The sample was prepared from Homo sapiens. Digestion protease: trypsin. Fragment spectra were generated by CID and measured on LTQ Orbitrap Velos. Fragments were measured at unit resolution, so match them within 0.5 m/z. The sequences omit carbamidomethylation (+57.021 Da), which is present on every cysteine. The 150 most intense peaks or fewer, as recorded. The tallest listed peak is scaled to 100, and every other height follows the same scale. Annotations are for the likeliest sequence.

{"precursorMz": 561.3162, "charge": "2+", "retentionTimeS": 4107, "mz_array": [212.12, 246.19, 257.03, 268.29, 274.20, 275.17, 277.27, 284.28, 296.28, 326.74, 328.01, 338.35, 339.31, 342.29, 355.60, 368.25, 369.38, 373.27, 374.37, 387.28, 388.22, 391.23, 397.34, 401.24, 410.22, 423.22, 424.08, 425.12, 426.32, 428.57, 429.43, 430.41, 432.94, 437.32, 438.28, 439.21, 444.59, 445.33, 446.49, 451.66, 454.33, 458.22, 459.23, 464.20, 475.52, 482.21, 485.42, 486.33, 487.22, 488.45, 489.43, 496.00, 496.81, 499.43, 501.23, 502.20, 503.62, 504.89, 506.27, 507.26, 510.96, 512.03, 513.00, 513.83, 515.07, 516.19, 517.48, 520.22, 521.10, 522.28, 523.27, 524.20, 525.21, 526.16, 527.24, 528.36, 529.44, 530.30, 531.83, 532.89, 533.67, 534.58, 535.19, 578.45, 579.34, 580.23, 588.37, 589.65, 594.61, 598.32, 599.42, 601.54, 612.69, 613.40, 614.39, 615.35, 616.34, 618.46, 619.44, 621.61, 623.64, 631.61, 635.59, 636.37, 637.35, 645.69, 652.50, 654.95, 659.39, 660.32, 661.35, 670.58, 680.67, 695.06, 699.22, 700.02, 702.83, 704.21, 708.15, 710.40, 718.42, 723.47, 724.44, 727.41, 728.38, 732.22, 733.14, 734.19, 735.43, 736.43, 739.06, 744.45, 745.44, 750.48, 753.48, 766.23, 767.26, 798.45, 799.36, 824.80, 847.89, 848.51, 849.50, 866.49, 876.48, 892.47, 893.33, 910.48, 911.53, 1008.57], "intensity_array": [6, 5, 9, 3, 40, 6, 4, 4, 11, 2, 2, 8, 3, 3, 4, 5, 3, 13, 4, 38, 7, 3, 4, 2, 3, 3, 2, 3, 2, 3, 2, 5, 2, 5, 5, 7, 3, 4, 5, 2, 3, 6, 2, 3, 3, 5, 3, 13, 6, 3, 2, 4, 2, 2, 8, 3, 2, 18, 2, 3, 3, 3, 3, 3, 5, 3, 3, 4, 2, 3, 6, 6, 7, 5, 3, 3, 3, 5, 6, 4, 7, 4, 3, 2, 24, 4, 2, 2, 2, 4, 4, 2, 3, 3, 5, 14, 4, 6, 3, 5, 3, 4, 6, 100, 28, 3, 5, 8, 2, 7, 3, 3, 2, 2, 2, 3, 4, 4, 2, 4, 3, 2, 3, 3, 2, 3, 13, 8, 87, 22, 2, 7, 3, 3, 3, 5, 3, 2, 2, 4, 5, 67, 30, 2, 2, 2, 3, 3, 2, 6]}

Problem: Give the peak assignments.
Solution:
y2: 212.12
b2: 274.20
y4: 368.25
b3: 387.28
b3 iso1: 388.22
b4: 486.33
y10++: 504.89
y6: 579.34
y6 iso1: 580.23
y7: 636.37
y7 iso1: 637.35
y8: 735.43
y9: 848.51
y9 iso1: 849.50
b9-H2O: 892.47
b9: 910.48
y10: 1008.57

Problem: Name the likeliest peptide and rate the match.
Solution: ICIVGPNGVGK(+8.01) (firm)

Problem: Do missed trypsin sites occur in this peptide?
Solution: No site was missed.

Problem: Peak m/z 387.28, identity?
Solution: Identity of m/z 387.28: b3 - the first 3 residues (ICI), charge 1+.